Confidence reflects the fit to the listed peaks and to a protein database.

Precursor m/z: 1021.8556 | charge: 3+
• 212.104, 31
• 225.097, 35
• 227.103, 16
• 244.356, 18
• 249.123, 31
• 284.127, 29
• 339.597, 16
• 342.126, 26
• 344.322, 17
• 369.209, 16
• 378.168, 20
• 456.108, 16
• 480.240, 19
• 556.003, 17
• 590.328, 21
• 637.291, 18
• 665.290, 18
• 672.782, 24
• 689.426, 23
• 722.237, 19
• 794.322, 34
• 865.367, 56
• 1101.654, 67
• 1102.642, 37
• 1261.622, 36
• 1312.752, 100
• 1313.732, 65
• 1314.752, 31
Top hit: SHPDEVEAPEGITFELPNPTTIVVSGISK
Probability correct: 90%
Alternatives: none found
Formula: C136H215N33O47; Precursor error: +0.1 ppm; Intensity explained: 47%; Bonds covered: 7 of 28; Protein: Large ribosomal subunit protein uL6 (rplF, Q04MM1); Location: 110-138; Observed mass: 3062.545 Da
Ion assignments: 225.097 -> b2 | 284.127 -> internal PEG | 378.168 -> internal TFE | 637.291 -> a6 | 665.290 -> b6 | 689.426 -> y7 | 794.322 -> b7 | 865.367 -> b8 | 1101.654 -> y11 | 1312.752 -> y13

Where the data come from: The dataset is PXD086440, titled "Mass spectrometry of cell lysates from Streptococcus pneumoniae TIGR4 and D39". Species listed for the study: Streptococcus pneumoniae TIGR4 and Streptococcus pneumoniae D39. For digestion, trypsin was used. Spectra were acquired on Q Exactive HF.